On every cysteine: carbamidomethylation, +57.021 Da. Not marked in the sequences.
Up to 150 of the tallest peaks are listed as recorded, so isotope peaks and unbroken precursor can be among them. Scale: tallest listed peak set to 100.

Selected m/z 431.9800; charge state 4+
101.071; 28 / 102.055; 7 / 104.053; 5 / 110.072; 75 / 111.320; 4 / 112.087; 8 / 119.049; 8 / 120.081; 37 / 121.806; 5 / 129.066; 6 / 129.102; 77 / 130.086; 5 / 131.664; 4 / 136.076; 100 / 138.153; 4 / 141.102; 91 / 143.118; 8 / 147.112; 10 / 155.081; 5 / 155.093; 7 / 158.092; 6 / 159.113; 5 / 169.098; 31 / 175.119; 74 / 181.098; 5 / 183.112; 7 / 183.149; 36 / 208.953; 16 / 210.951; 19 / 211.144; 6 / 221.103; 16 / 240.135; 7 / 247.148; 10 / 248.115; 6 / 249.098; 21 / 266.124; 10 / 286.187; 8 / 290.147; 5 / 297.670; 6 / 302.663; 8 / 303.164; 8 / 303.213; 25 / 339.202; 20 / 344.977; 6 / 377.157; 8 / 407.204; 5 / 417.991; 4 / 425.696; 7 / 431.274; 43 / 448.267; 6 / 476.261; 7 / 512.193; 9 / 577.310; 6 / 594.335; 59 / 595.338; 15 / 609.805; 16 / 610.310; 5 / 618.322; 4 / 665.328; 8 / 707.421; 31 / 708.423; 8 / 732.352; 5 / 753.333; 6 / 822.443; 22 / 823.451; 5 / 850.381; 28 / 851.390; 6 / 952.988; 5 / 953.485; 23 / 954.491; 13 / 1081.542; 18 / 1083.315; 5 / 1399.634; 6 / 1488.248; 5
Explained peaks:
- 175.119: y1
- 303.213: y2
- 594.335: y4
- 297.670: y4^2
- 707.421: y5
- 822.443: y6
- 953.485: y7
- 1081.542: y8
- 609.805: y9^2
- 169.098: b2
- 158.092: y1-NH3
- 286.187: y2-NH3
- 577.310: y4-NH3
- 665.328: y10-NH3^2
- 141.102: a2
- 183.149: internal PL-CO
- 211.144: internal PL
- 266.124: internal QH
- 339.202: internal PLQ
- 476.261: internal PLQH
- 512.193: internal HQMD
- 101.071: imm(Q)
- 104.053: imm(M)
- 110.072: imm(H)
- 112.087: imm(R-NH3)
- 136.076: imm(Y)
- 595.338: y4 iso1
- 610.310: y9^2 iso1
- 708.423: y5 iso1
- 823.451: y6 iso1
- 954.491: y7 iso1
Leading candidate: PAPLQHQMDIYQKR [confident]
Modified residues: none | Precursor mass error: +4.7 ppm | Bond coverage: 9 of 13 | From protein: Transketolase (TKT, P29401) | Residues: 192-205 | Organism: Homo sapiens

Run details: Source organism: Homo sapiens. Experimental condition: material: peripheral blood mononuclear cells; treatment: untreated control; extract: cytoplasmic proteins; method: LC-MS/MS, Q Exactive. Spectra were acquired by HCD fragmentation.